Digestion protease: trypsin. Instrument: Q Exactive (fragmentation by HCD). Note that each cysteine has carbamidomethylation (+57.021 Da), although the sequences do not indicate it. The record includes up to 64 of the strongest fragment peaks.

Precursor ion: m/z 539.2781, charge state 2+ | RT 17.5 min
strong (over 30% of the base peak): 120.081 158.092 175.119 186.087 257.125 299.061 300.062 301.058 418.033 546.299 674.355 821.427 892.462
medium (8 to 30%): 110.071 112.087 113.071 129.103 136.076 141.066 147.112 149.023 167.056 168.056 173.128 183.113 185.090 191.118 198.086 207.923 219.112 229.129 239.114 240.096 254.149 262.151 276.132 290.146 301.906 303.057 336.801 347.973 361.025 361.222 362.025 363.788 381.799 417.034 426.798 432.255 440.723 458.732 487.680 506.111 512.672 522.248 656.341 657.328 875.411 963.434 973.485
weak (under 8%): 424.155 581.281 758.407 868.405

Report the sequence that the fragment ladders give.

The precursor m/z of 539.2781 at charge 2+ translates to a neutral mass of 1076.542 Da.

y ladder, read from the C-terminal end, beginning with water plus a proton (19.018):
y1 175.119: +156.101 = R
y2 262.151: +87.032 = S
y3 361.222: +99.071 = V
y4 432.255: +71.033 = A
y5 546.299: +114.044 = N
y6 674.355: +128.056 = Q
y7 821.427: +147.072 = F
y8 892.462: +71.035 = A
The gap from the last y ion to the whole peptide (MH+) is 185.09, which corresponds to maybe A + N, or G + Q; order not shown

b series, read from the N-terminus, beginning at a proton (1.007):
b2 186.087: +185.080 = maybe A + N, or G + Q; order not shown
b3 257.125: +71.038 = A

Partial sequence: [185.080 Da]AFQNAVSR.

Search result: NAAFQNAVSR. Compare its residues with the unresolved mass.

185.080 = NA (calculated 185.080)
Calculated mass 1076.536 Da; observed 1076.542 Da.

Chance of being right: 0.99
Peaks accounted for:
- imm(R-NH3), 112.087
- imm(F), 120.081
- a2, 158.092
- y1, 175.119
- b2, 186.087
- int. AF-CO, 191.118
- int. AF, 219.112
- a3, 229.129
- b3-H2O, 239.114
- b3-NH3, 240.096
- b3, 257.125
- y2, 262.151
- int. FQ, 276.132
- y3, 361.222
- y4, 432.255
- y5, 546.299
- y6-H2O, 656.341
- y6-NH3, 657.328
- y6, 674.355
- y7, 821.427
- y8, 892.462